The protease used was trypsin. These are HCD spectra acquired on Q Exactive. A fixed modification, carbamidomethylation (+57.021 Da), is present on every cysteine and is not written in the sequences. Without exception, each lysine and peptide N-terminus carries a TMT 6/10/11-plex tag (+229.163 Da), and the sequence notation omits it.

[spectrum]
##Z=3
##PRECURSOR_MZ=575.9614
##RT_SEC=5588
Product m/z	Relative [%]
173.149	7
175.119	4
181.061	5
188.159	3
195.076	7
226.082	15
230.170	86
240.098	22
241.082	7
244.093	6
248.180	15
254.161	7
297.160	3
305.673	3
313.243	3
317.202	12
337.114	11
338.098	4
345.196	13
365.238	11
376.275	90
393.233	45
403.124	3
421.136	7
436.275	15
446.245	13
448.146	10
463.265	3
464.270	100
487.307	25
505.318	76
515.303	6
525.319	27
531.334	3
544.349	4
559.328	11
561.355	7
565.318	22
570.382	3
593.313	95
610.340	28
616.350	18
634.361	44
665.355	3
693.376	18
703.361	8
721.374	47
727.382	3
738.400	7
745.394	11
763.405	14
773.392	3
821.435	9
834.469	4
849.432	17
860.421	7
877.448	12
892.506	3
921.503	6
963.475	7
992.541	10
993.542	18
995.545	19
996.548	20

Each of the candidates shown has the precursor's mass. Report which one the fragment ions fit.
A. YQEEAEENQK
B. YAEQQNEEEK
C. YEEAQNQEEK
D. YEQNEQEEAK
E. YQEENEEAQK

YAEQQNEEEK (B).

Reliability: almost certain, 99%
Annotated peaks: 226.082: int NE-H2O | 230.170: cleaved tag | 244.093: int NE | 365.238: a1 | 376.275: y1 | 393.233: b1 | 436.275: a2 | 464.270: b2 | 487.307: y2-H2O | 505.318: y2 | 565.318: a3 | 593.313: b3 | 616.350: y3-H2O | 634.361: y3 | 693.376: a4 | 703.361: b4-H2O | 721.374: b4 | 745.394: y4-H2O | 763.405: y4 | 821.435: a5 | 849.432: b5 | 860.421: y5-NH3 | 877.448: y5 | 963.475: b6